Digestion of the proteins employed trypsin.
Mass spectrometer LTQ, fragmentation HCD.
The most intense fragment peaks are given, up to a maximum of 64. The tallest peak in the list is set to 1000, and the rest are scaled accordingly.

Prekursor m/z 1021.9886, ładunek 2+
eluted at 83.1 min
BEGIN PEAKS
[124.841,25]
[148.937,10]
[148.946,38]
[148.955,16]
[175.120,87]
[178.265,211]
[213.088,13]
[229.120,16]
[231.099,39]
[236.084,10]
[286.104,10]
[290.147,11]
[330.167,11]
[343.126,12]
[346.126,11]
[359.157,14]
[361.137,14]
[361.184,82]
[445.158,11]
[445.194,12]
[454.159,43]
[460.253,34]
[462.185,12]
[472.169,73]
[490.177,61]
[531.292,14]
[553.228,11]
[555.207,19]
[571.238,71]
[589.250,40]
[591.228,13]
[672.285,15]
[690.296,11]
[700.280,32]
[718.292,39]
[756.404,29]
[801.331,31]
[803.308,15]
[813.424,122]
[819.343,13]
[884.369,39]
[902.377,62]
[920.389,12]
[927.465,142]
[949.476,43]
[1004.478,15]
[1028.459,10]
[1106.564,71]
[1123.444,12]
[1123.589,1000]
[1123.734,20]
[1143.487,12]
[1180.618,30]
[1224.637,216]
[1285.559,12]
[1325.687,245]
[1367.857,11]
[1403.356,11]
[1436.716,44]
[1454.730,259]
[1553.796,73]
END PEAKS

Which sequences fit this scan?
{"GSDTEVETTPVNGPQAVADR": "almost certain"}

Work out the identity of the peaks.
175.120 = y1 | 213.088 = internal TE-H2O | 229.120 = internal EV | 231.099 = internal TE | 290.147 = y2 | 330.167 = internal TEV | 343.126 = b4-H2O | 346.126 = internal DTE | 361.137 = b4 | 361.184 = y3 | 445.194 = internal DTEV | 460.253 = y4 | 462.185 = a5 | 472.169 = b5-H2O | 490.177 = b5 | 531.292 = y5 | 571.238 = b6-H2O | 589.250 = b6 | 690.296 = a7 | 700.280 = b7-H2O | 718.292 = b7 | 756.404 = y7 | 801.331 = b8-H2O | 813.424 = y8 | 819.343 = b8 | 902.377 = b9-H2O | 920.389 = b9 | 927.465 = y9 | 1106.564 = y11-NH3 | 1123.589 = y11 | 1224.637 = y12 | 1325.687 = y13 | 1436.716 = y14-H2O | 1454.730 = y14 | 1553.796 = y15

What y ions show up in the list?
y1, y2, y3, y4, y5, y7, y8, y9, y11, y12, y13, y14 and y15.

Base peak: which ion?
m/z 1123.589 is y11: the last 11 residues (PVNGPQAVADR), charge 1+.